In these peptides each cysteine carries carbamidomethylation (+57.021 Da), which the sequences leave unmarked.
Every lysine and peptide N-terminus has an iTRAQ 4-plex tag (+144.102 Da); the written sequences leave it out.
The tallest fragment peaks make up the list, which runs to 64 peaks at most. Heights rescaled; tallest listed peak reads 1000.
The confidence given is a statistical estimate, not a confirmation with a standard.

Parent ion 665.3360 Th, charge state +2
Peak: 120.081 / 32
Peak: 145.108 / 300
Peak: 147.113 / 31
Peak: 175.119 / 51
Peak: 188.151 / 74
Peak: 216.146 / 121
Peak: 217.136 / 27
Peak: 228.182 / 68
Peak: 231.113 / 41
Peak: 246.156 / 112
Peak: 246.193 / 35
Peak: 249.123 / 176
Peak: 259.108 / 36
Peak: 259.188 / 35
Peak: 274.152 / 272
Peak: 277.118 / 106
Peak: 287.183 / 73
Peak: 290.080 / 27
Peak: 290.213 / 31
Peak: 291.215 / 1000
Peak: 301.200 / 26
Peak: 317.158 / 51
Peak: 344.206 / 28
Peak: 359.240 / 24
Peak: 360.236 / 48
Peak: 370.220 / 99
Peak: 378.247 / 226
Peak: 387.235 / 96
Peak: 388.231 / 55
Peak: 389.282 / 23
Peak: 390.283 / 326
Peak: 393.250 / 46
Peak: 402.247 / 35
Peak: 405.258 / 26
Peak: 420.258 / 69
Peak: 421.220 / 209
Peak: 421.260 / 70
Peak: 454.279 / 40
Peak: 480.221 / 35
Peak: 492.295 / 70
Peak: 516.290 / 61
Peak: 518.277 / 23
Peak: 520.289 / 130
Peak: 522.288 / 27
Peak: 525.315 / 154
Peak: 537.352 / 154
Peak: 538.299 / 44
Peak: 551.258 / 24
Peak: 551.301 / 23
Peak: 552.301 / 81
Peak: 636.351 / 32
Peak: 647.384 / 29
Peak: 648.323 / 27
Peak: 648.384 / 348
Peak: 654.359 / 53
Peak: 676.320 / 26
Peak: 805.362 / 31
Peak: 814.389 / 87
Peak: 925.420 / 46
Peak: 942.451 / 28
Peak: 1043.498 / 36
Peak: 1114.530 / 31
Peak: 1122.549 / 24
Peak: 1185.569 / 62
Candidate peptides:
#1 AATQCEFSK	99%
Modified residues: only the fixed ones
Formula: C51[13C]6H92N14[15N]2O18S
Theoretical neutral mass: 1328.6638 Da
Bonds covered: 8 of 8
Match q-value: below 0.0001
Measured neutral mass: 1328.657 Da
Residues the ladder does not order: none
Marked peaks: 120.081 is immonium F; 145.108 is intact tag; 188.151 is a1; 216.146 is b1; 249.123 is internal EF-CO; 259.108 is internal EF-H2O; 259.188 is a2; 277.118 is internal EF; 287.183 is b2; 290.080 is internal CE; 291.215 is y1; 360.236 is a3; 370.220 is b3-H2O; 378.247 is y2; 388.231 is b3; 516.290 is b4; 525.315 is y3; 636.351 is y4-H2O; 648.323 is a5; 654.359 is y4; 676.320 is b5; 805.362 is b6; 814.389 is y5; 925.420 is y6-NH3; 942.451 is y6; 1043.498 is y7; 1114.530 is y8

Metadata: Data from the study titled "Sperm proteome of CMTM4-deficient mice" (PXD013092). The sample comes from Mus musculus. Sample details: material: sperm; itraq mix: Cmtm4 knockout and wild type. The enzyme used for digestion was trypsin. For these measurements the instrument was Q Exactive.